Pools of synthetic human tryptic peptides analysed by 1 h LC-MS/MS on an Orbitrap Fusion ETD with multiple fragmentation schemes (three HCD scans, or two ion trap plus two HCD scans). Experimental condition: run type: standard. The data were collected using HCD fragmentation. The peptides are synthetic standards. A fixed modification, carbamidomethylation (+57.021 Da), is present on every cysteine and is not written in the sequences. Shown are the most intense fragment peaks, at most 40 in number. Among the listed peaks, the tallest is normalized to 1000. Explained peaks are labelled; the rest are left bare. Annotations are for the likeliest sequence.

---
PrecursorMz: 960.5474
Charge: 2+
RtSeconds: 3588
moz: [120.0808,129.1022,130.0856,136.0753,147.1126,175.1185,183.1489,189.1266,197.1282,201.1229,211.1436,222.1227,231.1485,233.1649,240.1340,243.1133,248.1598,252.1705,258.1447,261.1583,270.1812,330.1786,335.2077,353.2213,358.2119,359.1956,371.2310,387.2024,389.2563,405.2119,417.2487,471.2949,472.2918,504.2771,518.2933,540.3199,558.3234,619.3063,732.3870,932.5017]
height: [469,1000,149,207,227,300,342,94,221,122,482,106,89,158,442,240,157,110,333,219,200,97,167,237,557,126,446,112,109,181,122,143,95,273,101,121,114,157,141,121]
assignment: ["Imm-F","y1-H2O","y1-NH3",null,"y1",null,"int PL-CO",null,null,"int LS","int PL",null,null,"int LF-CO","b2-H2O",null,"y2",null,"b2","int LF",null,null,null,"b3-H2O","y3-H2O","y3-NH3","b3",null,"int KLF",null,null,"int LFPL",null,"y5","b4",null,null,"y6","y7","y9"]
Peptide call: EKLFPLFLSILDGAQTK
Confidence in the match: confident
Other contenders: none found
Modifications: none | Calculated monoisotopic mass: 1919.0768 Da | Precursor mass error: +1.8 ppm | Matched intensity: 72% | Backbone bonds with an ion: 9 of 16 | Precursor neutral mass: 1919.080 Da | Order taken from the database: E1-K2, P5-L8, S9-I10, G13-Q15